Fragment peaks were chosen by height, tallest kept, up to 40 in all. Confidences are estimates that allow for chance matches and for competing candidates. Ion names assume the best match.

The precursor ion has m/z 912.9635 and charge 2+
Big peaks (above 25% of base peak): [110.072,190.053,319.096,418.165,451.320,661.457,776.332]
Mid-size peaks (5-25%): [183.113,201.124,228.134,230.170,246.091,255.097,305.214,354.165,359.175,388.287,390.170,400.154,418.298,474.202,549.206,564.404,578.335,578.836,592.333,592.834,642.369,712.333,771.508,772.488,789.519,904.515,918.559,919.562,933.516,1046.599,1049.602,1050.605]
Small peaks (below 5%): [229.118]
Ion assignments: 451.320 is y_1 +K(+304.21), 564.404 is y_2 +I, 661.457 is y_3 +P, 789.519 is y_4 +Q, 918.559 is y_5 +E, 1049.602 is y_6 +M, 190.053 is b_1 +(+42.01)-M(+15.99), 319.096 is b_2 +E, 418.165 is b_3 +V, 549.206 is b_4 +M, 776.332 is b_6 +NL, 771.508 is y_4-H2O, 772.488 is y_4-NH3, 255.097 is b_2-CH4SO, 354.165 is b_3-CH4SO, 400.154 is b_3-H2O, 712.333 is b_6-CH4SO, 390.170 is a_3, 201.124 is int EV-CO, 228.134 is int NL, 229.118 is int EV, 246.091 is int MN, 359.175 is int MNL, 474.202 is int EVMN, 305.214 is cleaved tag, 1050.605 is y_6 13C
Candidate peptides:
  (+42.01)-M(+15.99)EVMNLMEQPIK(+304.21) - confident, 99%
Modified residues: acetylation on the N-terminus, oxidation on M1 and a TMTpro tag on K12 | Elemental formula: C72[13C]7H134N16[15N]2O24S3 | Protein: Junction plakoglobin (JUP, P14923) | Order not shown by the fragments: N5-L6

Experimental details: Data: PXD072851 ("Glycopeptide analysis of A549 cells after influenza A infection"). The sample was digested using trypsin. Fragmentation by HCD.